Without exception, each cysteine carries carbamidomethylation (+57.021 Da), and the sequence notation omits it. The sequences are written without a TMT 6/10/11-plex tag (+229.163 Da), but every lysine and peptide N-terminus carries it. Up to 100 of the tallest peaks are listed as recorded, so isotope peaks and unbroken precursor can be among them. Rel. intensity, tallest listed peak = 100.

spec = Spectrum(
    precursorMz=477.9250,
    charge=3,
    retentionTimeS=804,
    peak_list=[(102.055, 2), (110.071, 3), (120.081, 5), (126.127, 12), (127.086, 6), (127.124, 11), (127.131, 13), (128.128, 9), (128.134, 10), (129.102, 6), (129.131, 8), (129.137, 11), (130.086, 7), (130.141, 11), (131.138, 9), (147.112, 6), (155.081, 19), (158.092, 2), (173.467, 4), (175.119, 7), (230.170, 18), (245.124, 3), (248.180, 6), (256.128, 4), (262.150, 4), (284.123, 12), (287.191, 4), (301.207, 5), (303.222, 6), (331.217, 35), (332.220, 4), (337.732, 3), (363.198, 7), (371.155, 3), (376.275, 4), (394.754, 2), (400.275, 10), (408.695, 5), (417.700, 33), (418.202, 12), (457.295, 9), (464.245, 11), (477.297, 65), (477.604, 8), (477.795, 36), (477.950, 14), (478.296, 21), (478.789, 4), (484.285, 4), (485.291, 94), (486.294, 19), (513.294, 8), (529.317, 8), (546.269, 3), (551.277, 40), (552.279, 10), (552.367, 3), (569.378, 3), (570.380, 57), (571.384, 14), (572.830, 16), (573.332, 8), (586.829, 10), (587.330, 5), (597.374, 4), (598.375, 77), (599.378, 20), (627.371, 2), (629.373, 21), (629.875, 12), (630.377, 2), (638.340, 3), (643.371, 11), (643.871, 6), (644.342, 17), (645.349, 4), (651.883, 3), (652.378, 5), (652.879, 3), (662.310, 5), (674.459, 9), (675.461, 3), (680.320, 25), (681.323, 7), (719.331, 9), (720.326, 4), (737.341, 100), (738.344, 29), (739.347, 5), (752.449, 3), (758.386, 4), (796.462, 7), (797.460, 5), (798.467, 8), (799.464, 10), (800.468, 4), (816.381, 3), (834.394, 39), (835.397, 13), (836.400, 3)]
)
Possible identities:
  TPGLPGESTTSR (0.99)
Theoretical neutral mass: 1430.7568 Da | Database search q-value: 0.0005 | From protein: Putative mitochondrial phosphate carrier protein (CTHT_0005820, G0RY88) | Position in protein: 242-253 | Precursor neutral mass: 1430.753 Da
Fragment annotation:
102.055  imm(E)
126.127  reporter
127.086  internal PG-CO
127.124  reporter
127.131  reporter
128.128  reporter
128.134  reporter
129.131  reporter
129.137  reporter
130.141  reporter
131.138  reporter
155.081  internal PG
158.092  y1-NH3+
175.119  y1+
230.170  intact tag
245.124  y2-NH3+
262.150  y2+
284.123  internal PGE
303.222  a1+
331.217  b1+
332.220  b1+ isotope
363.198  y3+
371.155  internal PGES
400.275  a2+
408.695  y8-H2O++
417.700  y8++
418.202  y8++ isotope
457.295  a3+
464.245  y4+
485.291  b3+
486.294  b3+ isotope
551.277  y5+
552.279  y5+ isotope
570.380  a4+
571.384  a4+ isotope
598.375  b4+
599.378  b4+ isotope
662.310  y6-H2O+
680.320  y6+
681.323  y6+ isotope
719.331  y7-H2O+
737.341  y7+
738.344  y7+ isotope
739.347  y7+ 2nd isotope
752.449  b6+
816.381  y8-H2O+
834.394  y8+
835.397  y8+ isotope
836.400  y8+ 2nd isotope

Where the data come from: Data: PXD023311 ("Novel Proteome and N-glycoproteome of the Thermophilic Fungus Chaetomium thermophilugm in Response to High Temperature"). Sample from Thermochaetoides thermophila. The sample: strain: CGMCC 3.17990; material: mycelium; medium: CCM medium; time: 3 days growth; temperature: 30, 50 and 55 °C mixed in one TMT set; fraction: 18. Enzyme used for proteolysis: trypsin. The spectra come from Q Exactive Plus, and fragmentation was by HCD.